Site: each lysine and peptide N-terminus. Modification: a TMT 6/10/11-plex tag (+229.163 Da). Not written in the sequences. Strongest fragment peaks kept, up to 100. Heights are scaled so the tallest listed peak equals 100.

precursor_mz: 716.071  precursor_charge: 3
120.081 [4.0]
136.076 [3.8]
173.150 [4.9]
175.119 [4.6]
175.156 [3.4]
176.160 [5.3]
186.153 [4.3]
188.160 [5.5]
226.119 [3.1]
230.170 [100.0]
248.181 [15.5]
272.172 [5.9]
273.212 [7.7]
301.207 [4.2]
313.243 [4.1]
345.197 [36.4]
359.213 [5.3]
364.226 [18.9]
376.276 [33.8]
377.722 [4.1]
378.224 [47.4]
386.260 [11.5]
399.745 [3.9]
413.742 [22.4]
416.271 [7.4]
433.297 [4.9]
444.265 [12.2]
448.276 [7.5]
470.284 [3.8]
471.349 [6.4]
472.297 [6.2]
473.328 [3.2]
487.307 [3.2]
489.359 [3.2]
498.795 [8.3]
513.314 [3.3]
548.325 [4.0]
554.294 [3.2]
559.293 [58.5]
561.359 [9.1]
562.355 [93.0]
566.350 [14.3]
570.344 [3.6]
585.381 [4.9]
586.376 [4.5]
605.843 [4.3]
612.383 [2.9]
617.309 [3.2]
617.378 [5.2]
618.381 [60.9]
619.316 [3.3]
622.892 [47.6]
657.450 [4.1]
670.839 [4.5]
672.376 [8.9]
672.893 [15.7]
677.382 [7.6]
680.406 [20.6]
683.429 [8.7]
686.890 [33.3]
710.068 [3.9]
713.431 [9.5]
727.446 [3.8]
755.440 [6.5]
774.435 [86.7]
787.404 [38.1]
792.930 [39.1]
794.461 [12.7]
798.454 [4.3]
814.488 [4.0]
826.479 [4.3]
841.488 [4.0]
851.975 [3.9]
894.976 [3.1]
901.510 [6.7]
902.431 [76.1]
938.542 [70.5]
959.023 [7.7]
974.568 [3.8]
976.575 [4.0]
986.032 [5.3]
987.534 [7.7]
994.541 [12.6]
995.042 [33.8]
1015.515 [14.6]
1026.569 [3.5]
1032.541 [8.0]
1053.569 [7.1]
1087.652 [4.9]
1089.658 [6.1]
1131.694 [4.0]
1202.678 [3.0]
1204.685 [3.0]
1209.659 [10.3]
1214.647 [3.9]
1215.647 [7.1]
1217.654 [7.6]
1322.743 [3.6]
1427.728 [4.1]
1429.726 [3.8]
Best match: DVDLDDIKPDWK (99%)
PTMs: only the fixed ones; Calculated mass: 2145.1926 Da; Share of listed intensity explained: 56%; Bond coverage: 11 of 11; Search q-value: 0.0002; Protein match: Probable arginine--tRNA ligase, mitochondrial (ArgRS-m, Q8SXK2); Residues: 490-501; Neutral mass: 2145.191 Da
Assignments: 230.170 (tag ion); 345.197 (b1); 376.276 (y1); 416.271 (a2); 444.265 (b2); 471.349 (internal IK); 559.293 (b3); 562.355 (y2); 566.350 (y5++); 570.344 (internal KPD); 586.376 (internal DIK); 622.892 (y6++); 672.376 (b4); 677.382 (y3); 680.406 (y7++); 683.429 (internal DIKP); 686.890 (b8++); 710.068 (prec-H2O+++); 774.435 (y4); 787.404 (b5); 792.930 (b10++); 794.461 (y9++); 851.975 (y10++); 901.510 (y11++); 902.431 (b6); 1015.515 (b7); 1131.694 (y5)

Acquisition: Sample origin: Drosophila melanogaster. For digestion, trypsin was used. The peptide ions were fragmented by HCD; the mass spectrometer was Orbitrap Fusion.